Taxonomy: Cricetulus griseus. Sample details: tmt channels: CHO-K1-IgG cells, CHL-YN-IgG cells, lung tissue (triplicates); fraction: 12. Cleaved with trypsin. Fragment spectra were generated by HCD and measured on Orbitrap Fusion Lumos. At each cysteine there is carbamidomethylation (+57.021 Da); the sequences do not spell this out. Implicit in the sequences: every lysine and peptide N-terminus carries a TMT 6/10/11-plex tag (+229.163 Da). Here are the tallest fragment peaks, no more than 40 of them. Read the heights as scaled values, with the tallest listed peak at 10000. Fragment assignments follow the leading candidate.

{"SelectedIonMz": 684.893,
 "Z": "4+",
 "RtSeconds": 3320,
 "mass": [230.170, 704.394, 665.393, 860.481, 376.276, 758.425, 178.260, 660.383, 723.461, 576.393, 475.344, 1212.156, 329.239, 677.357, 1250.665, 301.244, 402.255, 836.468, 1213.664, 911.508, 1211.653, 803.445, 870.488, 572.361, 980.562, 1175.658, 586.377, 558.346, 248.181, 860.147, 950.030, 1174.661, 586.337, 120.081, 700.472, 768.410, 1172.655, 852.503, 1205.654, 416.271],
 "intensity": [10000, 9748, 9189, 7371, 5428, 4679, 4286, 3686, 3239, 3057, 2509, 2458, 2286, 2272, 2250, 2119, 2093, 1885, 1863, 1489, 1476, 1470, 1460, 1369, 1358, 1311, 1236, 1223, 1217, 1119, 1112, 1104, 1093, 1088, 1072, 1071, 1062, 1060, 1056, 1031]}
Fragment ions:
376.276: y1
475.344: y2
576.393: y3
723.461: y4
852.503: y5
980.562: y6
704.394: y10 2+
660.383: y13 3+
803.445: y18 3+
329.239: b1
416.271: b2
586.377: b4
758.425: b6
558.346: b7 2+
665.393: b9 2+
586.337: b13 3+
870.488: b13-NH3 2+
301.244: a1
572.361: internal-DKV
120.081: imm F
230.170: whole tag
Peptide: VSGLGDKVDVGRDQEFTVK - almost certain
Mods: only the fixed ones
Calculated mass: 2735.5426 Da
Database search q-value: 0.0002
Residues whose order the peaks leave open: G3-L4, G5-D6, V8-D9, V10-D13